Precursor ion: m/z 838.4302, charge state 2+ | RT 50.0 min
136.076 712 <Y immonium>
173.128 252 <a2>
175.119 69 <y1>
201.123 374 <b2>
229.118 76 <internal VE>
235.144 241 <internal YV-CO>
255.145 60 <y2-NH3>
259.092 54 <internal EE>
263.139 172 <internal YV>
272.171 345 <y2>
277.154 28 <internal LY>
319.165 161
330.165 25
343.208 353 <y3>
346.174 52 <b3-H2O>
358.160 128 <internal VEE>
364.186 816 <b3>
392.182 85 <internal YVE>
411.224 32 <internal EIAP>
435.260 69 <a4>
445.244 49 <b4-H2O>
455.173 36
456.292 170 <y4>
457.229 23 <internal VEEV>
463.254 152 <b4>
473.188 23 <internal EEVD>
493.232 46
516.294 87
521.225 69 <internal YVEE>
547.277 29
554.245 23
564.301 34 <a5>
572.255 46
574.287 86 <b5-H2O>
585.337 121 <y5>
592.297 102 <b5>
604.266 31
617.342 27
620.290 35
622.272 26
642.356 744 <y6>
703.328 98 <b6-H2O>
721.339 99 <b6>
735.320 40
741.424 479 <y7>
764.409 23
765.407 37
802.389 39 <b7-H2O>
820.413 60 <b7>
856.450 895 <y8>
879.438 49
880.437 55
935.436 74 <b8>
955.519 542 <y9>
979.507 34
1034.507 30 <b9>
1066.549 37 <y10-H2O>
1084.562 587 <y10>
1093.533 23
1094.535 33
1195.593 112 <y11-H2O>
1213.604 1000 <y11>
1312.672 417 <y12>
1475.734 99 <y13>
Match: SLYVEEVDVGEIAPR 0.99
Modified residues: none
Theoretical neutral mass: 1674.8465 Da
Mass error: -0.4 ppm
Intensity explained: 92%
Bonds covered: 13 of 14
Source protein: Aminoacyl tRNA synthase complex-interacting multifunctional protein 1 (AIMP1, Q12904)
Residues: 173-187
Taxon: Homo sapiens
Observed mass: 1674.846 Da
Residues the ladder does not order: S1-L2

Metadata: organism=Homo sapiens. Fragmentation | HCD.